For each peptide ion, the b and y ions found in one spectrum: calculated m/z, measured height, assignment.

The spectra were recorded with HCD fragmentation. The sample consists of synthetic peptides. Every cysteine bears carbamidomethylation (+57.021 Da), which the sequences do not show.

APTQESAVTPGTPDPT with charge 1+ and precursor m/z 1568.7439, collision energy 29
217.118(70) y2
429.198(172) y4
527.246(110) b5
614.278(108) b6
684.320(999) y7
685.315(195) b7
784.384(384) b8
785.368(613) y8
885.431(413) b9
1039.505(54) b11
1140.553(294) b12
1352.633(111) b14

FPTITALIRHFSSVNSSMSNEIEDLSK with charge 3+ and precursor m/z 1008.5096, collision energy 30
147.113(564) y1
234.145(487) y2
245.128(805) b2
346.176(547) b3
347.229(341) y3
459.260(127) b4
462.256(462) y4
560.308(99) b5
575.840(200) b10^2+
591.298(439) y5
649.374(184) b11^2+
692.890(188) b12^2+
704.383(199) y6
736.406(359) b13^2+
785.941(131) b14^2+
833.425(109) y7
842.962(170) b15^2+
886.478(381) b16^2+
929.994(147) b17^2+
947.468(203) y8
1034.500(664) y9
1084.008(344) y19^2+
1140.550(362) y20^2+
1160.573(569) b21^2+
1165.541(454) y10
1197.092(357) y21^2+
1232.610(390) y22^2+
1252.573(372) y11
1281.636(385) b23^2+
1283.134(999) y23^2+
1339.150(312) b24^2+
1390.200(367) y25^2+
1453.647(433) y13

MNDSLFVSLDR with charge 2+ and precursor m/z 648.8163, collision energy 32
175.119(208) y1
246.091(224) b2
290.146(53) y2
361.118(169) b3
368.703(3) y6^2+
403.230(65) y3
448.150(94) b4
490.262(496) y4
526.275(3) y9^2+
561.234(29) b5
583.296(6) y10^2+
589.330(510) y5
708.302(11) b6
736.399(999) y6
807.371(2) b7
849.483(309) y7
936.515(346) y8
1051.542(422) y9
1165.585(191) y10

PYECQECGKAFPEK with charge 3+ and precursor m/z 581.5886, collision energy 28
147.113(358) y1
261.123(375) b2
276.155(63) y2
360.208(13) y6^2+
373.208(598) y3
388.719(37) y7^2+
390.166(170) b3
468.734(148) y8^2+
520.277(119) y4
533.255(39) y9^2+
550.197(56) b4
576.726(11) b9^2+
591.314(163) y5
597.285(74) y10^2+
612.245(114) b10^2+
677.300(432) y11^2+
685.779(143) b11^2+
719.409(36) y6
734.305(55) b12^2+
741.821(999) y12^2+
776.430(131) y7
798.827(116) b13^2+
807.298(114) b6
823.353(971) y13^2+
936.461(112) y8
967.328(37) b7
1024.350(20) b8
1065.503(63) y9
1152.445(11) b9
1193.562(24) y10
1223.482(10) b10
1353.593(14) y11
1370.550(33) b11

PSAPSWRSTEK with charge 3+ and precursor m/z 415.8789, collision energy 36
147.113(403) y1
185.092(390) b2
256.129(106) b3
276.155(42) y2
377.203(19) y3
403.711(12) y6^2+
447.227(111) y7^2+
464.235(89) y4
495.754(999) y8^2+
531.272(87) y9^2+
620.336(110) y5
806.416(288) y6
893.448(904) y7
990.500(677) y8